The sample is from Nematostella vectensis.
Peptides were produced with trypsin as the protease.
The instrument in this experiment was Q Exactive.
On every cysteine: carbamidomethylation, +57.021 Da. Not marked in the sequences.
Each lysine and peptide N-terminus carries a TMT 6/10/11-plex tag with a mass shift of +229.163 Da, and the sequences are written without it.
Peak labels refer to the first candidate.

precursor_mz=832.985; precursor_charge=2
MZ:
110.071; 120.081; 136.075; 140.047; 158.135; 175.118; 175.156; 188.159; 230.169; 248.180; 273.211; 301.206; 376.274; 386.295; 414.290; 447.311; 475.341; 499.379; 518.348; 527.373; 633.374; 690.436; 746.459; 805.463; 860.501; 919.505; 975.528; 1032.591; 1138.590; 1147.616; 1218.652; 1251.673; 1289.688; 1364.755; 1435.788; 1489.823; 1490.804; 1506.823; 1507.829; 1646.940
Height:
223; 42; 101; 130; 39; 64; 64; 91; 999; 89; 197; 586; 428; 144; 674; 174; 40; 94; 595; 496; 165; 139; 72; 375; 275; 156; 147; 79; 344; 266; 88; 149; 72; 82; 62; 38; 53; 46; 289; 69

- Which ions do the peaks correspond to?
  y1 +K at 376.274, y2 +A at 447.311, y3 +A at 518.348, y4 +D at 633.374, y5 +L at 746.459, y6 +N at 860.501, y7 +D at 975.528, y8 +Y at 1138.590, y9 +I at 1251.673, y10 +L at 1364.755, b1 +A at 301.206, b2 +L at 414.290, b3 +I at 527.373, b4 +Y at 690.436, b5 +D at 805.463, b6 +N at 919.505, b7 +L at 1032.591, b8 +D at 1147.616, b9 +A at 1218.652, b10 +A at 1289.688, a1 at 273.211, a2 at 386.295, a3 at 499.379, immonium Y at 136.075, intact tag at 230.169

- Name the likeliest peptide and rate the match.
  ALIYDNLDAAK
Certainty: secure, 99%

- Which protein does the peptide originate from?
  40S ribosomal protein S24 (NEMVEDRAFT_v1g244934, A7SFM1), residues 74 to 84.

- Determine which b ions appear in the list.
  b1, b2, b3, b4, b5, b6, b7, b8, b9 and b10.